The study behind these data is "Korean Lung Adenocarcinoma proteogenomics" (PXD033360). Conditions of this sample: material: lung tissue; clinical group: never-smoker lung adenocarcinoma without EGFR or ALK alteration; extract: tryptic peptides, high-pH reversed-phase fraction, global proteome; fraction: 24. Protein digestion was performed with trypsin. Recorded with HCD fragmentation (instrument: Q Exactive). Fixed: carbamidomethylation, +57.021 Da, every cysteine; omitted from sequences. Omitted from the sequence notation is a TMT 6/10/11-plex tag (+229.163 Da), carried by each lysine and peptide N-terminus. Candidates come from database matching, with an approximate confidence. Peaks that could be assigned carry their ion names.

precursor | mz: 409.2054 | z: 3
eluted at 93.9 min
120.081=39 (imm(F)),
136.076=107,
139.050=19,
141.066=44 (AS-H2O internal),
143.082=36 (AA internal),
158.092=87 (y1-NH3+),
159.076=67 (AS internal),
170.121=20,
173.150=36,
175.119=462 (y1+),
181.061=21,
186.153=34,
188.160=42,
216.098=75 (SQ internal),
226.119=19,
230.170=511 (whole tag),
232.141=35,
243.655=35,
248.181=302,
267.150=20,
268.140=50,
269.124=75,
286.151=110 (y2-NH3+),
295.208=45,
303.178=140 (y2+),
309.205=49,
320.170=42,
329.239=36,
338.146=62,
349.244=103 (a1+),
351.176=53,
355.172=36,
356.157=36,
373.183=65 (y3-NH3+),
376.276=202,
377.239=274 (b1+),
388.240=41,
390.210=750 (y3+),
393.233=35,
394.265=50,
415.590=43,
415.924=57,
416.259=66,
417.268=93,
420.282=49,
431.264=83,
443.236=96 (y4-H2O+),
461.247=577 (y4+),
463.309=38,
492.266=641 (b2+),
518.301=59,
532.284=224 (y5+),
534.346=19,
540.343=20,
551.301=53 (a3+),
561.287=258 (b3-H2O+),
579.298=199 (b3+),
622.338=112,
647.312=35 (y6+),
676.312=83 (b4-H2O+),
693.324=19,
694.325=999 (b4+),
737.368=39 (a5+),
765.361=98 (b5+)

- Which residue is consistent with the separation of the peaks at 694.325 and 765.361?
  With a residue mass of 71.037, alanine (A) matches the gap of 71.036.

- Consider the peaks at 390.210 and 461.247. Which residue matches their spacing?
  The match is alanine (A): gap 71.037, residue mass 71.037.

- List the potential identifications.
  1. FDSDAASQR (very strong)